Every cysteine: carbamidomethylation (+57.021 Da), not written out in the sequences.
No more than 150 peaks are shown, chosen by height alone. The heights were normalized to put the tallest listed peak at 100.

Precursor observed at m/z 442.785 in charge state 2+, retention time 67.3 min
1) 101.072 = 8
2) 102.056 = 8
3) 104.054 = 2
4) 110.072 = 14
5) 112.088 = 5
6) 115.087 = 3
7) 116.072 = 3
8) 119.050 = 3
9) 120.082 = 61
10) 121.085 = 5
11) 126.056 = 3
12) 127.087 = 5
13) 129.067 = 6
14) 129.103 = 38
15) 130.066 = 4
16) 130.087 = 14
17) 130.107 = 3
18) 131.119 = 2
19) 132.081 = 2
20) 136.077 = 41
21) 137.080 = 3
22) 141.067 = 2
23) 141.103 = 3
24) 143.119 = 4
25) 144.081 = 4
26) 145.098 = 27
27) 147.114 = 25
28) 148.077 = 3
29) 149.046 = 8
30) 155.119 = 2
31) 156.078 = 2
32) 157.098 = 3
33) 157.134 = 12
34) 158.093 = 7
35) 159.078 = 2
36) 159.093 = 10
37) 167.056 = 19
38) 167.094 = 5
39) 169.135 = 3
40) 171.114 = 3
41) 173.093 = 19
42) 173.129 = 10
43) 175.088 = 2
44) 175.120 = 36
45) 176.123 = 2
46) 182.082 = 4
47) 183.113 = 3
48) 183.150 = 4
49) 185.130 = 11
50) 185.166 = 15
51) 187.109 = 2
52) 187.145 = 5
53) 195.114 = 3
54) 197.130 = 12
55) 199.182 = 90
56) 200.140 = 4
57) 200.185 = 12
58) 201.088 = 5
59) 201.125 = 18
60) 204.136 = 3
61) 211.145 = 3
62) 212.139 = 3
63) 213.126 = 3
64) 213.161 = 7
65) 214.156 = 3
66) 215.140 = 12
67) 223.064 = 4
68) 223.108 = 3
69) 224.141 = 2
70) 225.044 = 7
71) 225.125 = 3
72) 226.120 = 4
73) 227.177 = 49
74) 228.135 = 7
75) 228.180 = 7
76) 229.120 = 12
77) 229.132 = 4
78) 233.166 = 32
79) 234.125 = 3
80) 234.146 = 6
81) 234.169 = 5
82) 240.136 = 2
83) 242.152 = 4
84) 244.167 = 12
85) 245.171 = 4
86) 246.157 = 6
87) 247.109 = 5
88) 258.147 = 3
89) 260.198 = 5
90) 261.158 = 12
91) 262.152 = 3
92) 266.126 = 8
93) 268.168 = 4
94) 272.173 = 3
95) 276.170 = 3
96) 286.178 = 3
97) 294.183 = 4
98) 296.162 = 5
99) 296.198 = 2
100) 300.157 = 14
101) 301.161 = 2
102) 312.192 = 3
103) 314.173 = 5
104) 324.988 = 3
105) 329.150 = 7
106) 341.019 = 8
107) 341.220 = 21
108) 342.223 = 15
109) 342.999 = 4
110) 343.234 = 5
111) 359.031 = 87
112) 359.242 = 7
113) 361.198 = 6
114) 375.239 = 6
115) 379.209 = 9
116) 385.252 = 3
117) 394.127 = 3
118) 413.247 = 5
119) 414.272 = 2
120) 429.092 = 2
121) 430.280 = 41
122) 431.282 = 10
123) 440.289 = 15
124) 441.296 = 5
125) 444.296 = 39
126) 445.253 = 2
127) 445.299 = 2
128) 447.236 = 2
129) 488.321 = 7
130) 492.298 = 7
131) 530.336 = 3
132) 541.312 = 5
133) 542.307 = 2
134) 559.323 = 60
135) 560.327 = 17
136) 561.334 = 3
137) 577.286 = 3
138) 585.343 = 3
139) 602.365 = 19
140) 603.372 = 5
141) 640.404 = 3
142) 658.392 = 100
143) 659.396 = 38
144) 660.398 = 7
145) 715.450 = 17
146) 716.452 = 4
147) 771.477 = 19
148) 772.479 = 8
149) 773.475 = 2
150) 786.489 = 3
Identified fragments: 175.12 y1+ | 246.16 y2+ | 359.24 y3+ | 430.28 y4+ | 559.32 y5+ | 658.39 y6+ | 771.48 y7+ | 227.18 b2+ | 158.09 y1-NH3+ | 229.13 y2-NH3+ | 541.31 y5-H2O+ | 199.18 a2+ | 296.16 int(EAI-H2O) | 300.16 int(VEA) | 314.17 int(EAI) | 102.06 immonium E | 112.09 immonium R-NH3 | 176.12 y1+ isotope | 200.19 a2+ isotope | 228.18 b2+ isotope | 301.16 int(VEA) isotope | 431.28 y4+ isotope | 560.33 y5+ isotope | 561.33 y5+ 2nd isotope | 659.40 y6+ isotope | 660.40 y6+ 2nd isotope | 772.48 y7+ isotope
Match: LLVEAIAR - firm, 99%
Calculated monoisotopic mass: 883.5491 Da
Explained intensity: 36%
Backbone bonds with an ion: 7 of 7
Species: Candida albicans
Precursor neutral mass: 883.555 Da

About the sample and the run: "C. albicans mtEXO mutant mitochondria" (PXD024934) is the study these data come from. Sample: Candida albicans. Sample conditions: material: isolated mitochondria; extract: FASP trypsin digest. Proteolysis: trypsin. MS instrument: LTQ Orbitrap Elite | fragmentation: HCD.